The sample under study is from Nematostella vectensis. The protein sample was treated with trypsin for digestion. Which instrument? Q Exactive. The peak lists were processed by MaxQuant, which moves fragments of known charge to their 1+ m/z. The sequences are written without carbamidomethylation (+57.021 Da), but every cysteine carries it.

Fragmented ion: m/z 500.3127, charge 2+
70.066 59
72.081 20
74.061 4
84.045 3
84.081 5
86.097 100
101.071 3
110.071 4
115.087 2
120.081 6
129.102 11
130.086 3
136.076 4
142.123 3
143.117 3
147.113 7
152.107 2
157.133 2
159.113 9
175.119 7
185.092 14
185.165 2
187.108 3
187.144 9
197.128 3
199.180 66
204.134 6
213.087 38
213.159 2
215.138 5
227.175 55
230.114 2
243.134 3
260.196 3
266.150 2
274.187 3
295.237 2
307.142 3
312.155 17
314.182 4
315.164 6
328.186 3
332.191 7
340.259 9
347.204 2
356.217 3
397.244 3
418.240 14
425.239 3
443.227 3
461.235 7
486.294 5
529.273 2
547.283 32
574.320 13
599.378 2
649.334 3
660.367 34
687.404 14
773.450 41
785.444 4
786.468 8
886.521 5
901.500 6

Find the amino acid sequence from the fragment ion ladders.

The precursor sits at m/z 500.3127 with charge 2+, so the neutral mass is 998.611 Da.

y fragments, read from the C-terminus, starting with one water and one proton (19.018):
y1 175.119: +156.101 = R
y3 347.204: +172.085 = a mass that would fit A + T
y4 418.240: +71.036 = A
y5 547.283: +129.043 = E
y6 660.367: +113.084 = L/I
y7 773.450: +113.083 = L/I
The gap from the last y ion to the whole peptide (MH+) is 226.17, which corresponds to perhaps L/I + L/I

b series, read from the N-terminus, starting from a proton (1.007):
b2 227.175: +226.168 = perhaps L/I + L/I
b3 340.259: +113.084 = L/I

Together the steps give [226.168 Da]LLEA[172.085 Da]R, with each open stretch written as its mass. Any L could be I.

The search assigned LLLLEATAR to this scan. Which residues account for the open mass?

226.168 Da is LL, whose residues add up to 226.168.
172.085 Da is TA, whose residues add up to 172.085.
Peptide mass: 998.612 Da (calculated).

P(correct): 0.99
Peak labels: 74.06: T immonium | 84.05: E-H2O immonium | 86.10: L/I immonium | 175.12: y_1 | 199.18: a_2 | 215.14: internal-LE-CO | 227.18: b_2 | 243.13: internal-LE | 340.26: b_3 | 347.20: y_3 | 356.22: internal-LLE | 418.24: y_4 | 529.27: y_5-H2O | 547.28: y_5 | 660.37: y_6 | 773.45: y_7